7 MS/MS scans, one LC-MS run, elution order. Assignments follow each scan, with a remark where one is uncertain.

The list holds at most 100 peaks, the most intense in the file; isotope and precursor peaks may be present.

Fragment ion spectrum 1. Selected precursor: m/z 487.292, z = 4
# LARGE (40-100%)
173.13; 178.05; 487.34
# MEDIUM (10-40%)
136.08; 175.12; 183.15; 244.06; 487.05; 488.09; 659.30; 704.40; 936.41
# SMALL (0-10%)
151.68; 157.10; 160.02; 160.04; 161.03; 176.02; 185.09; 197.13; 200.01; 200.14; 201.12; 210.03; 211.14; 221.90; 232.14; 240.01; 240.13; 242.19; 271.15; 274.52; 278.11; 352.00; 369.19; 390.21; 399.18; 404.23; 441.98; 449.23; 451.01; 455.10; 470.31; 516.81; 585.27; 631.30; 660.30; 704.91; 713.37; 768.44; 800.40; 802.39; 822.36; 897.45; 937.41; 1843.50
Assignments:
- a2, 173.13
- y1, 175.12
- b2, 201.12
- y2, 232.14
- y5²⁺, 271.15
- y4, 404.23
- y12²⁺, 704.40
- y12²⁺ M+1, 704.91
Sequences that fit: {"TVPLKPQRPFKLHTAGR": "90%"}
Protein's organism: Leishmania tarentolae; Precursor neutral mass: 1945.139 Da; Order not fixed by the main ion series: T1-V2, P3-K5, P6-L12, T14-A15

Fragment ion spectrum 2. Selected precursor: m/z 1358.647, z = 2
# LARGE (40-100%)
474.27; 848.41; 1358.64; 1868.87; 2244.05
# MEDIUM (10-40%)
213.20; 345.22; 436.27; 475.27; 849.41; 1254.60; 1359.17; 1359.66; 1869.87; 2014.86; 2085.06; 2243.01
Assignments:
- y3, 345.22
- y4, 474.27
- y4 M+1, 475.27
- y8, 848.41
- y12, 1254.60
- precursor²⁺, 1358.64
- b19, 1868.87
- b19 M+1, 1869.87
- b23, 2243.01
Sequences that fit: {"[Gln->pyro-Glu]-QSAQGASPLRPEEGAPPPDATSDERGL": "60%"}
Precursor neutral mass: 2715.279 Da

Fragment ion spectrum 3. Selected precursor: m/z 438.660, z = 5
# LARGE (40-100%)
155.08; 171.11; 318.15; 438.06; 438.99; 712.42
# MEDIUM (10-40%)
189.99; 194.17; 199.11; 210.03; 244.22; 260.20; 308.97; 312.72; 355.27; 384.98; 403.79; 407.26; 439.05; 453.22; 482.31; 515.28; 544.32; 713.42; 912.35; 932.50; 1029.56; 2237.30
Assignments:
- y2, 260.20
- b5²⁺, 312.72
- int PGY, 318.15
- y3, 407.26
- int PAHF, 453.22
- y9²⁺, 515.28
- y4, 544.32
- y6, 712.42
- y6 M+1, 713.42
- y8, 932.50
- y9, 1029.56
Sequences that fit: {"RRVIVPIQPTPGYPAHFIK": "90%"}
Protein's organism: Leishmania tarentolae; Precursor neutral mass: 2188.264 Da; Order not fixed by the main ion series: R1-V5, P6-T10, G12-Y13, P14-A15, I18-K19

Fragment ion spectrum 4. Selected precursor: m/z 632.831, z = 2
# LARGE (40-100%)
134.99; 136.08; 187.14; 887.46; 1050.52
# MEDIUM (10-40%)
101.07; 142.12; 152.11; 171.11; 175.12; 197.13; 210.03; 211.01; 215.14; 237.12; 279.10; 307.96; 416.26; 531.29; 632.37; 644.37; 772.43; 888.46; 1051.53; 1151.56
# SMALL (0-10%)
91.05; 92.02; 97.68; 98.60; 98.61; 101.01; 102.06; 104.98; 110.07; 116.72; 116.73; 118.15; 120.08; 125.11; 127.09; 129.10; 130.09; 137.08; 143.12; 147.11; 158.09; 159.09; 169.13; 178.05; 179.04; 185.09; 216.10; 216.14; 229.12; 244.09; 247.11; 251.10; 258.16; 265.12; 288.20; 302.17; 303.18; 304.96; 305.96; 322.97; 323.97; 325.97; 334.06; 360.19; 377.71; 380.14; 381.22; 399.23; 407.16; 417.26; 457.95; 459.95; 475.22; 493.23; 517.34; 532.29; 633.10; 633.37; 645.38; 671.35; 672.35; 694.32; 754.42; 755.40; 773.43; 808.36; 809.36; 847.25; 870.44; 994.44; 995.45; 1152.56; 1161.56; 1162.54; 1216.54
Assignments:
- immonium Q, 101.07
- immonium Y, 136.08
- immonium Y M+1, 137.08
- y1-NH3, 158.09
- y1, 175.12
- a2, 187.14
- b2-H2O, 197.13
- b2, 215.14
- int DQ-CO, 216.10
- b2 M+1, 216.14
- int LD, 229.12
- int TY-CO, 237.12
- int DQ, 244.09
- int TY-H2O, 247.11
- int YD-CO, 251.10
- int TY, 265.12
- int YD, 279.10
- y2, 288.20
- b3-H2O, 360.19
- y6-H2O²⁺, 377.71
- int TYD, 380.14
- y3-NH3, 399.23
- int YDQ, 407.16
- y3, 416.26
- y3 M+1, 417.26
- b4-H2O, 475.22
- b4, 493.23
- y4, 531.29
- y4 M+1, 532.29
- y5, 644.37
- y5 M+1, 645.38
- y6-H2O, 754.42
- y6-NH3, 755.40
- y6, 772.43
- y6 M+1, 773.43
- y7-NH3, 870.44
- y7, 887.46
- y7 M+1, 888.46
- y8, 1050.52
- y8 M+1, 1051.53
- y9, 1151.56
- y9 M+1, 1152.56
Sequences that fit: {"LTYDQLDQLR": "99%"}
Protein's organism: Leishmania tarentolae; Precursor neutral mass: 1263.647 Da; Order not fixed by the main ion series: none
Probable co-eluting peptide: GLVWNTMASER (2+), giving b2 171.11, b6 671.35, y6 694.32, y7 808.36, y8 994.44

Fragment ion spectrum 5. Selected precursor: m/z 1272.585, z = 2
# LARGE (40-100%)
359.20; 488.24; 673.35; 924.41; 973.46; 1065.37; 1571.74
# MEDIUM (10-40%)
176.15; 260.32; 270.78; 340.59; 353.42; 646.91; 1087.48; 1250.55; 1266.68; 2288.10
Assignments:
- y3, 359.20
- y4, 488.24
- b5, 673.35
- y8, 924.41
- b8, 973.46
- y9, 1087.48
- y10, 1250.55
- y13, 1571.74
Sequences that fit: {"LFFQHQGDHALYYGTYDEPSR": "90%"}
Protein's organism: Leishmania tarentolae; Precursor neutral mass: 2543.155 Da; Order not fixed by the main ion series: L1-H5, Q6-D8, H9-L11, G14-D17, P19-R21

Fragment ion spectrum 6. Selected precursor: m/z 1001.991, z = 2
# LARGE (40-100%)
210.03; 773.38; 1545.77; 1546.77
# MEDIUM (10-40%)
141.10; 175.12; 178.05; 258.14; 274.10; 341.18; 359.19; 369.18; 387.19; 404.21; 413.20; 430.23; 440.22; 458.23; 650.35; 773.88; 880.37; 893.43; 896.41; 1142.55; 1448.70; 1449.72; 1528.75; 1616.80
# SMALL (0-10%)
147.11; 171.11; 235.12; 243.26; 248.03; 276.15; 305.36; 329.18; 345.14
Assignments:
- y1, 147.11
- int GL, 171.11
- y2-H2O, 258.14
- b3, 274.10
- y2, 276.15
- int SGLA, 329.18
- a4, 359.19
- b4-H2O, 369.18
- b4, 387.19
- y3, 404.21
- a5, 430.23
- b5-H2O, 440.22
- b5, 458.23
- y5, 650.35
- y14²⁺, 773.38
- y14²⁺ M+1, 773.88
- y7, 893.43
- y13, 1448.70
- y14-NH3, 1528.75
- y14, 1545.77
- y14 M+1, 1546.77
- y15, 1616.80
Sequences that fit: {"ESGLAPPSSANVQDFVQEK": "99%"}
Protein's organism: Leishmania tarentolae; Precursor neutral mass: 2001.967 Da; Order not fixed by the main ion series: E1-G3, P7-V12, Q13-D14, F15-V16

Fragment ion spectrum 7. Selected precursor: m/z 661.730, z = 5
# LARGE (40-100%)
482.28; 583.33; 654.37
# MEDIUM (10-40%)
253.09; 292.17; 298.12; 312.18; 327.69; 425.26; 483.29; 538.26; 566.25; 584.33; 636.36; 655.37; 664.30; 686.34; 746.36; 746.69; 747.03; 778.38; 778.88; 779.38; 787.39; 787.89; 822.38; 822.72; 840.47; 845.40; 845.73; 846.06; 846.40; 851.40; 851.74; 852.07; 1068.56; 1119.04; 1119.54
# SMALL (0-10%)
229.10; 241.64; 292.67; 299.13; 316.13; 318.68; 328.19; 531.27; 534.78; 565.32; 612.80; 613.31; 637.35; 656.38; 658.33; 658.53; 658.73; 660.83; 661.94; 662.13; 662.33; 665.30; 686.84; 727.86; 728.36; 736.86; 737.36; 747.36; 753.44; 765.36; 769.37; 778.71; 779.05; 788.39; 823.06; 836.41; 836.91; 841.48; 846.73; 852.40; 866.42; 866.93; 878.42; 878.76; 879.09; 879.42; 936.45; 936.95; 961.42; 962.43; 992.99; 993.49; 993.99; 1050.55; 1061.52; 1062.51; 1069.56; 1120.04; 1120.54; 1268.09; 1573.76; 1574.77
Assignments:
- int PM, 229.10
- y4²⁺, 241.64
- int DH, 253.09
- y5²⁺, 292.17
- y5²⁺ M+1, 292.67
- int PMS-H2O, 298.12
- int PSN, 299.13
- y2, 312.18
- int PMS, 316.13
- y6-H2O²⁺, 318.68
- y6²⁺, 327.69
- y6²⁺ M+1, 328.19
- y3, 425.26
- y4, 482.28
- y4 M+1, 483.29
- b9²⁺, 531.27
- y10²⁺, 534.78
- a5, 538.26
- y5-H2O, 565.32
- b5, 566.25
- y5, 583.33
- y5 M+1, 584.33
- b10²⁺, 612.80
- b10²⁺ M+1, 613.31
- y6-H2O, 636.36
- y6, 654.37
- y6 M+1, 655.37
- y6 M+2, 656.38
- precursor-NH3⁵⁺, 658.33
- precursor-NH3⁵⁺ M+1, 658.53
- precursor-NH3⁵⁺ M+2, 658.73
- int PSNLHD, 664.30
- int PSNLHD M+1, 665.30
- b11²⁺, 686.34
- b11²⁺ M+1, 686.84
- b12-H2O²⁺, 727.86
- b12-H2O²⁺ M+1, 728.36
- b12²⁺, 736.86
- b12²⁺ M+1, 737.36
- b19³⁺, 746.36
- b19³⁺ M+1, 746.69
- b19³⁺ M+2, 747.03
- b19³⁺ M+3, 747.36
- y7, 753.44
- b13-H2O²⁺, 778.38
- b13-H2O²⁺ M+1, 778.88
- b13-H2O²⁺ M+2, 779.38
- b13²⁺, 787.39
- b13²⁺ M+1, 787.89
- b13²⁺ M+2, 788.39
- b21³⁺, 822.38
- b21³⁺ M+1, 822.72
- b21³⁺ M+2, 823.06
- y8, 840.47
- y8 M+1, 841.48
- b22³⁺, 851.40
- b22³⁺ M+1, 851.74
- b22³⁺ M+2, 852.07
- b22³⁺ M+3, 852.40
- y16²⁺, 866.42
- y16²⁺ M+1, 866.93
- b16²⁺, 936.45
- b16²⁺ M+1, 936.95
- b17²⁺, 992.99
- b17²⁺ M+1, 993.49
- b17²⁺ M+2, 993.99
- y10-H2O, 1050.55
- y10, 1068.56
- y10 M+1, 1069.56
- b19²⁺, 1119.04
- b19²⁺ M+1, 1119.54
- b19²⁺ M+2, 1120.04
- b19²⁺ M+3, 1120.54
- b22-NH3²⁺, 1268.09
- b13, 1573.76
- b13 M+1, 1574.77
Sequences that fit: {"ALEDHPLREYFTTPSNLHDPMSVATGLHR": "99%"}
Protein's organism: Leishmania tarentolae; Precursor neutral mass: 3303.614 Da; Order not fixed by the main ion series: A1-H5, P6-E9, P14-N16, H18-D19, P20-M21, H28-R29

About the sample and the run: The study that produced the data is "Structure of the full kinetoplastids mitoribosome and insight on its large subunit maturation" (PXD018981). The study covers Leishmania tarentolae and Trypanosoma cruzi cruzi. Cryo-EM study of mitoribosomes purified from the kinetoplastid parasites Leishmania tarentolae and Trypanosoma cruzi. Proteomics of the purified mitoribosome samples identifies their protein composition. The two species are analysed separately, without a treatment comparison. Proteins precipitated in cold ammonium acetate/methanol, digested with trypsin, analysed by nanoLC-MS/MS on a Q Exactive Plus with EASY-nanoLC 1000, label-free. The digesting enzyme was trypsin. For these spectra the fragmentation method was HCD.